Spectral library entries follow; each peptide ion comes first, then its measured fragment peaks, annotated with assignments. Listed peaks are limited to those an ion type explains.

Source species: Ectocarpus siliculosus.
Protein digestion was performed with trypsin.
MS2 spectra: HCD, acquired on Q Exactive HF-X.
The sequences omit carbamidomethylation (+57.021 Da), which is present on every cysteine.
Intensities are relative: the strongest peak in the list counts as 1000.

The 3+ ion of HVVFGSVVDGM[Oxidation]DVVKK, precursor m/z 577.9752
peak 120.081 / 279 imm(F)
peak 129.102 / 1000 y1-H2O
peak 130.087 / 158 y1-NH3
peak 147.113 / 251 y1
peak 209.140 / 373 a2
peak 237.135 / 415 b2
peak 275.208 / 234 y2
peak 318.193 / 127 b3-H2O
peak 336.204 / 198 b3
peak 374.280 / 118 y3
peak 396.717 / 111 y7^2
peak 454.227 / 121 y8^2
peak 483.272 / 91 b4
peak 503.769 / 91 y9^2
peak 540.294 / 174 b5
peak 609.314 / 464 b6-H2O
peak 627.325 / 588 b6
peak 708.384 / 355 b7-H2O
peak 726.392 / 368 b7
peak 728.434 / 154 y7-CH4SO
peak 792.426 / 215 y7
peak 843.456 / 304 y8-CH4SO
peak 907.455 / 486 y8
peak 942.526 / 138 y9-CH4SO
peak 1006.528 / 225 y9
Confidence: 0.99

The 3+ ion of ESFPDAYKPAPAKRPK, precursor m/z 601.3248
peak 129.103 / 370 y1-H2O
peak 136.076 / 98 imm(Y)
peak 147.114 / 59 y1
peak 189.087 / 101 a2
peak 199.072 / 189 b2-H2O
peak 213.087 / 158 internal PD
peak 217.082 / 148 b2
peak 284.125 / 202 internal PDA
peak 292.166 / 81 internal YK
peak 346.141 / 108 b3-H2O
peak 348.730 / 238 y6^2
peak 432.776 / 73 y8^2
peak 447.188 / 146 internal SFPD
peak 480.277 / 499 y13^3
peak 496.824 / 85 y9^2
peak 529.297 / 86 y14^3
peak 578.352 / 67 y10^2
peak 613.871 / 155 y11^2
peak 671.387 / 306 y12^2
peak 696.452 / 258 y6
peak 719.913 / 1000 y13^2
peak 793.451 / 112 y14^2
peak 864.542 / 688 y8
Confidence: 0.99

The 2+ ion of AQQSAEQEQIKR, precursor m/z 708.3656
peak 101.072 / 232 imm(Q)
peak 131.082 / 212 internal SA-CO
peak 159.076 / 263 internal SA
peak 175.119 / 543 y1
peak 183.077 / 373 b2-NH3
peak 200.103 / 1000 b2
peak 216.098 / 96 internal QS
peak 303.215 / 183 y2
peak 311.136 / 90 b3-NH3
peak 328.163 / 238 b3
peak 416.297 / 90 y3
peak 544.357 / 130 y4
peak 544.788 / 97 y9^2
peak 599.815 / 300 y10-H2O^2
peak 600.307 / 673 y10-NH3^2
peak 608.818 / 297 y10^2
peak 663.840 / 122 y11-H2O^2
peak 664.337 / 273 y11-NH3^2
peak 699.859 / 186 p-NH3^2
peak 801.463 / 269 y6
peak 930.502 / 375 y7
peak 1001.540 / 355 y8
peak 1088.570 / 824 y9
peak 1199.598 / 220 y10-NH3
peak 1216.626 / 649 y10
Confidence: 0.99

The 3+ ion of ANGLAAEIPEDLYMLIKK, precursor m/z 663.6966
peak 143.082 / 222 internal AA
peak 147.113 / 139 y1
peak 169.061 / 169 b2-NH3
peak 186.088 / 238 b2
peak 199.109 / 79 internal PE-CO
peak 201.087 / 218 internal AE
peak 225.099 / 84 b3-H2O
peak 227.103 / 83 internal PE
peak 227.176 / 87 internal LI
peak 243.109 / 370 b3
peak 272.125 / 565 internal AAE
peak 275.210 / 99 y2
peak 339.165 / 119 b4-NH3
peak 342.129 / 156 internal PED
peak 385.207 / 121 internal LAAE
peak 609.299 / 87 b7-H2O
peak 625.347 / 695 y10^2
peak 681.885 / 114 y11^2
peak 795.482 / 107 y6
peak 1023.600 / 112 y8
peak 1152.632 / 91 y9
peak 1249.689 / 1000 y10
Confidence: 0.99